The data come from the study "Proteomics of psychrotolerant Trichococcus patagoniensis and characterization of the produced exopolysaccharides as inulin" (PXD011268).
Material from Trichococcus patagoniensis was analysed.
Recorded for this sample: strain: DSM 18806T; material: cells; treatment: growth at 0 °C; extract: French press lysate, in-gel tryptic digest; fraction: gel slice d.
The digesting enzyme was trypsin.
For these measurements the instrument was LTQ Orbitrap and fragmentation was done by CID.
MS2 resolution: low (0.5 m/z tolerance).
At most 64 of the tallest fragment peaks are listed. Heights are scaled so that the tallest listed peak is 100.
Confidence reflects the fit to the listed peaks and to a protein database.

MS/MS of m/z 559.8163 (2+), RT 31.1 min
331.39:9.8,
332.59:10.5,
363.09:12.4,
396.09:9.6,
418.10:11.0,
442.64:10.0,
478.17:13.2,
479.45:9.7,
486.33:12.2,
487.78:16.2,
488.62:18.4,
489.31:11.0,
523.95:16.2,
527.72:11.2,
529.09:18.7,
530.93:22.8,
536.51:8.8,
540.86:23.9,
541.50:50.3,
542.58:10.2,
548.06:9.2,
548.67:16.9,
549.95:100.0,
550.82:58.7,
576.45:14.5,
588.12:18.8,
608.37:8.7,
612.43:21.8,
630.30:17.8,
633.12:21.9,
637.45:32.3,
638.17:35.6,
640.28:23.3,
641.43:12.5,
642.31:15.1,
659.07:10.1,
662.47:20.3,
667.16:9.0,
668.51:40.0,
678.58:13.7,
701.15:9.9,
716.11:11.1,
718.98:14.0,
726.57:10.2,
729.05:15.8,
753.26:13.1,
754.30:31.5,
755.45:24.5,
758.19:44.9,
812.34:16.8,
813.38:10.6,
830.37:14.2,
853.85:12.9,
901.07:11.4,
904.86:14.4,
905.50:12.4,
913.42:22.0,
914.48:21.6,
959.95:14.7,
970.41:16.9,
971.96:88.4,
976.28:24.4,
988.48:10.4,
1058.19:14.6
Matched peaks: 418.10 y4, 530.93 y5 +L, 630.30 y6 +V, 758.19 y7 +Q, 905.50 y8 +F, 976.28 y9 +A, 588.12 b6, 701.15 b7 +L, 830.37 b8 +E
Best candidate: AAAFQVLEAAK
Assignment confidence: near certain
Modifications: none; Chemical formula: C51H83N13O15; Calculated mass: 1117.6132 Da; Intensity explained: 14%; Organism: Trichococcus patagoniensis; Neutral mass: 1117.618 Da; Order not fixed by the main ion series: A9-K11